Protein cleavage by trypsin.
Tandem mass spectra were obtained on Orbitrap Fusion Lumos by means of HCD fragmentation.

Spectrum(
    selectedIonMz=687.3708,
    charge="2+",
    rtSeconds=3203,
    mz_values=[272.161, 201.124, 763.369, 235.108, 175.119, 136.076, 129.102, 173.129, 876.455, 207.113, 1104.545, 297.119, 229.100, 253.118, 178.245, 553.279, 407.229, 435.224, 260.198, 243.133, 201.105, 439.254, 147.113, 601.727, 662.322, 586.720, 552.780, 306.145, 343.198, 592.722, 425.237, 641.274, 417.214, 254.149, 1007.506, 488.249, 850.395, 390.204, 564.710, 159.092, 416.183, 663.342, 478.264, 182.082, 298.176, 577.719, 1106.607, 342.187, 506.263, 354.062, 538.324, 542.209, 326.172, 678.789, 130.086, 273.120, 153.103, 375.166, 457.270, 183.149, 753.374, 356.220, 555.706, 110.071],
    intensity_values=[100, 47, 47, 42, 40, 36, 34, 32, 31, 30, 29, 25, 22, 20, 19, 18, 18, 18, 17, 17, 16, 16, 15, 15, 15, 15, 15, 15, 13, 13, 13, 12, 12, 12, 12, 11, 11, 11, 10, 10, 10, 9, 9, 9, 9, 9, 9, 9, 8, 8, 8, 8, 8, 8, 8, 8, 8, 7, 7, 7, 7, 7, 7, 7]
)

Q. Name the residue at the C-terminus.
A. Arginine (R)

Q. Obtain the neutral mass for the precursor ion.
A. Neutral mass = 2 × (m/z − 1.00728) = 1372.727 Da.

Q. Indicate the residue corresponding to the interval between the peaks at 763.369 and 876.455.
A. The gap amounts to 113.086; the matching residue is leucine or isoleucine (L/I) at residue mass 113.084.

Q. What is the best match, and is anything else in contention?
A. LGVPMITGQTSNR 90%

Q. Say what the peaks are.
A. 175.12 (y1); 662.32 (y6); 763.37 (y7); 876.46 (y8); 1104.55 (y10); 552.78 (y10 2+); 153.10 (b2-H2O); 553.28 (y10 2+ isotope)

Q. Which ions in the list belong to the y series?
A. y1, y6, y7, y8 and y10.

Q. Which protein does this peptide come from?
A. DNA 3'-5' helicase (Moth_1918, Q2RH71), residues 443 to 455 (not unique: other genes encoding it, 2).

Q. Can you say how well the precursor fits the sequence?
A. The deviation from the calculated m/z of 687.3639 is +10.0 ppm.